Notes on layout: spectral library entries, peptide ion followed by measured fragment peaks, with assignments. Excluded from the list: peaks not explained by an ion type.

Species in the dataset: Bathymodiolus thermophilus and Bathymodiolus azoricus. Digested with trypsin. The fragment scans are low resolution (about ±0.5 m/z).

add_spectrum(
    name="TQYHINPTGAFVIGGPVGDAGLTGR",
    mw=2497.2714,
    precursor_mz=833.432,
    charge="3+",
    x=[722.1, 999.6, 1056.5, 942.5, 665.6, 779.2, 750.7, 746.4, 1057.6, 1000.7, 877.3, 1169.6, 615.8, 998.7, 585.4, 1083.7, 1170.6, 943.6, 503.4, 500.5, 747.4, 1329.7, 757.4, 1442.7, 689.4, 574.4, 963.1, 1330.8, 528.7],
    ab=[100, 86, 82, 78, 74, 68, 61, 57, 52, 41, 34, 33, 32, 31, 28, 27, 22, 20, 19, 19, 16, 11, 11, 11, 10, 10, 10, 9, 8],
    annotation=["b13^2", "y11", "y12", "y10", "b12^2", "b15^2", "b14^2", "y8", "y12+i", "y11+i", "b17^2", "y13", "b11^2", "b20^2", "y13^2", "b22^2", "y13+i", "y10+i", "y5", "y11^2", "y8+i", "b12", "b6", "b13", "y7", "y6", "b19^2", "b12+i", "y12^2"]
)
Posterior probability: 99%